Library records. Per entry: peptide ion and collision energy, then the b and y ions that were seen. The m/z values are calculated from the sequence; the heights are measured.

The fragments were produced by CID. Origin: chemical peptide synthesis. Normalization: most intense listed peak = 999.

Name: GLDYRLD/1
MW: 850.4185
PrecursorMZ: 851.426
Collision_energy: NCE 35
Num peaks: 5
566.29 999 y(4)
605.30 130 b(5)
681.32 50 y(5)
718.39 200 b(6)
794.40 10 y(6)

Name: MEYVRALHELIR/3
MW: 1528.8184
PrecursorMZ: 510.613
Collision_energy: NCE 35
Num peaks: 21
175.12 30 y(1)
261.09 140 b(2)
288.20 20 y(2)
334.20 130 y(5)^2+
375.68 20 b(6)^2+
401.29 100 y(3)
424.15 180 b(3)
432.23 20 b(7)^2+
500.76 100 b(8)^2+
504.31 70 y(8)^2+
530.33 260 y(4)
553.84 140 y(9)^2+
565.28 110 b(9)^2+
621.82 50 b(10)^2+
635.37 999 y(10)^2+
667.39 120 y(5)
678.36 20 b(11)^2+
679.32 20 b(5)
699.90 959 y(11)^2+
750.36 40 b(6)
863.44 100 b(7)

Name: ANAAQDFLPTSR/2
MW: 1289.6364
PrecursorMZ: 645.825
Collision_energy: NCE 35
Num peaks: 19
186.09 10 b(2)
257.12 60 b(3)
328.16 120 b(4)
363.20 20 y(3)
456.22 50 b(5)
460.25 999 y(4)
482.25 20 y(8)^2+
517.77 20 y(9)^2+
553.29 60 y(10)^2+
571.25 60 b(6)
573.34 260 y(5)
610.31 10 y(11)^2+
718.32 80 b(7)
720.40 150 y(6)
831.40 310 b(8)
835.43 260 y(7)
963.49 230 y(8)
1034.53 110 y(9)
1105.56 40 y(10)

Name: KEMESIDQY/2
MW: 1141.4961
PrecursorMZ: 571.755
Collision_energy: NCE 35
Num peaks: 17
182.08 250 y(1)
258.14 30 b(2)
259.62 10 b(4)^2+
310.14 549 y(2)
389.19 260 b(3)
417.19 40 b(7)^2+
425.17 470 y(3)
481.22 500 b(8)^2+
518.23 380 b(4)
538.25 80 y(4)
605.26 130 b(5)
625.28 220 y(5)
718.34 999 b(6)
754.33 100 y(6)
833.37 330 b(7)
885.37 50 y(7)
961.43 859 b(8)

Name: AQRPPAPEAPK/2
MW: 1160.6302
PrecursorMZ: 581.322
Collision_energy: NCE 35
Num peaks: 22
200.10 20 b(2)
244.17 270 y(2)
315.20 180 y(3)
356.20 190 b(3)
359.70 10 b(7)^2+
424.22 20 b(8)^2+
444.25 30 y(4)
453.26 10 b(4)
459.74 120 b(9)^2+
481.77 50 y(9)^2+
508.27 80 b(10)^2+
541.30 220 y(5)
545.80 40 y(10)^2+
612.34 20 y(6)
621.35 220 b(6)
709.39 20 y(7)
718.40 20 b(7)
806.44 410 y(8)
847.44 470 b(8)
918.48 999 b(9)
962.54 60 y(9)
1015.53 10 b(10)

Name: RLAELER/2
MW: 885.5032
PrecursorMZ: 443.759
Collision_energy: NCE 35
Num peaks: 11
175.12 490 y(1)
270.19 20 b(2)
304.16 10 y(2)
341.23 40 b(3)
417.25 210 y(3)
470.27 240 b(4)
546.29 30 y(4)
583.36 170 b(5)
617.33 130 y(5)
712.40 999 b(6)
730.41 210 y(6)

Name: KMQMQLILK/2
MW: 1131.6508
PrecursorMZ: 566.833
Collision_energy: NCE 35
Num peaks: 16
260.14 228 b(2)
373.28 71 y(3)
380.70 29 b(6)^2+
388.20 43 b(3)
437.24 57 b(7)^2+
486.36 100 y(4)
493.78 43 b(8)^2+
502.79 100 y(8)^2+
519.24 43 b(4)
614.42 143 y(5)
647.30 71 b(5)
745.46 271 y(6)
760.38 157 b(6)
873.47 999 b(7)
986.55 357 b(8)
1004.56 828 y(8)

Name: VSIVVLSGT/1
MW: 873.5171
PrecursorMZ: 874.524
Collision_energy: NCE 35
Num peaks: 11
300.19 30 b(3)
377.20 10 y(4)
399.26 70 b(4)
476.27 40 y(5)
498.33 150 b(5)
575.34 40 y(6)
611.41 240 b(6)
688.42 20 y(7)
698.44 140 b(7)
755.47 999 b(8)
775.46 20 y(8)

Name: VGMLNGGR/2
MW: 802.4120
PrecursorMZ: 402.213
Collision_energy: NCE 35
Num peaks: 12
157.10 130 b(2)
175.12 50 y(1)
232.14 90 y(2)
258.65 10 y(5)^2+
288.14 340 b(3)
289.16 340 y(3)
324.17 739 y(6)^2+
352.68 70 y(7)^2+
515.26 100 b(5)
516.29 999 y(5)
647.33 490 y(6)
704.35 579 y(7)

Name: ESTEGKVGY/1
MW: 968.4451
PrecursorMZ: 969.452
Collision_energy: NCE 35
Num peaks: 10
447.17 30 b(4)
466.27 40 y(4)
504.19 40 b(5)
523.29 170 y(5)
632.29 240 b(6)
652.33 50 y(6)
731.36 999 b(7)
753.38 60 y(7)
788.38 200 b(8)
840.41 80 y(8)

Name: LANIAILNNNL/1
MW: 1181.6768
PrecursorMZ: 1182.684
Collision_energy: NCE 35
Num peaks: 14
412.26 80 b(4)
474.23 70 y(4)
483.29 160 b(5)
587.31 649 y(5)
596.38 649 b(6)
700.40 509 y(6)
709.46 659 b(7)
771.44 310 y(7)
823.50 450 b(8)
884.52 120 y(8)
937.55 779 b(9)
998.56 280 y(9)
1051.59 999 b(10)
1069.60 20 y(10)

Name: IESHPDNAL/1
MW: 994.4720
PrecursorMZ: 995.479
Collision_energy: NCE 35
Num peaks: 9
467.22 420 b(4)
529.26 769 y(5)
564.28 20 b(5)
666.32 180 y(6)
679.30 320 b(6)
753.35 829 y(7)
793.35 320 b(7)
864.38 999 b(8)
882.40 80 y(8)

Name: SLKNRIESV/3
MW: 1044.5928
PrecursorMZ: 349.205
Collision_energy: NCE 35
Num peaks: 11
118.09 40 y(1)
201.12 40 b(2)
205.12 80 y(2)
300.18 20 b(5)^2+
329.22 20 b(3)
334.16 669 y(3)
356.73 20 b(6)^2+
421.25 240 b(7)^2+
423.25 100 y(7)^2+
447.24 20 y(4)
464.76 999 b(8)^2+